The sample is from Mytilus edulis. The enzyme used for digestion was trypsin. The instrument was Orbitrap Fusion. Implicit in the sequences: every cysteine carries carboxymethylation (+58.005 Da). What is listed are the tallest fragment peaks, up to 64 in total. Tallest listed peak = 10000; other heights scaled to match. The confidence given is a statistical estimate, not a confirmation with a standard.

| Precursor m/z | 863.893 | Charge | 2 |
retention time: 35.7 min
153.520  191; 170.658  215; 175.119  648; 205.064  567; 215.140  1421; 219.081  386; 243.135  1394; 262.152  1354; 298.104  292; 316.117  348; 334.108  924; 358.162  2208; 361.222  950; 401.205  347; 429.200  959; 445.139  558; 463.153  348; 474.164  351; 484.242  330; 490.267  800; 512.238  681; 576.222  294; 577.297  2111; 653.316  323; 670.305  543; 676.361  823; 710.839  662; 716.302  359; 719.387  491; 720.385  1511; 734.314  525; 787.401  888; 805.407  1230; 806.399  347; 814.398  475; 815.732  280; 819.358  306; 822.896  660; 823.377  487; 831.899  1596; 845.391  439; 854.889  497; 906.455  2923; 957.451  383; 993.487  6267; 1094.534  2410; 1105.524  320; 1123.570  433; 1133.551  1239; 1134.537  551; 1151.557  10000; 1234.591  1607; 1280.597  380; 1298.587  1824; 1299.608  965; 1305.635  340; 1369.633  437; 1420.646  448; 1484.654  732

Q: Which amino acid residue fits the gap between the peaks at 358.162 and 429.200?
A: Measured gap 71.038 versus residue mass 71.037: a match to alanine (A).

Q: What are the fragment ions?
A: y(1) = 175.119 | y(2) = 262.152 | y(3) = 361.222 | y(4) = 490.267 | y(5) = 577.297 | y(6) = 676.361 | y(7) = 805.407 | y(8) = 906.455 | y(9) = 993.487 | y(10) = 1094.534 | y(11) = 1151.557 | y(12) = 1298.587 | y(13) = 1369.633 | y(14) = 1484.654 | b(2) = 243.135 | b(3) = 358.162 | b(4) = 429.200 | b(7) = 734.314 | y(7)-H2O = 787.401 | y(11)-H2O = 1133.551 | y(11)-NH3 = 1134.537 | y(12)-CH4SO = 1234.591 | y(12)-H2O = 1280.597 | y(13)-CH4SO = 1305.635 | b(5)-CH4SO = 512.238 | b(7)-CH4SO = 670.305 | b(7)-H2O = 716.302 | a(2) = 215.140 | a(4) = 401.205 | precursor-CH4SO++ = 831.899 | precursor-H2O++ = 854.889 | int. M(ox)G = 205.064 | int. AM(ox) = 219.081 | int. EDA-H2O = 298.104 | int. EDA = 316.117 | int. DAM(ox) = 334.108 | int. EDAM(ox) = 463.153

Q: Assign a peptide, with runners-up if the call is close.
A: LEDAM(ox)GTSTT(fo)VSEVSR
Probability: 0.90

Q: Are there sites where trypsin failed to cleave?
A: Count: 0.

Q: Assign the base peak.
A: The signal at m/z 1151.557 corresponds to y(11), namely the last 11 residues (GTSTTVSEVSR), charge 1+.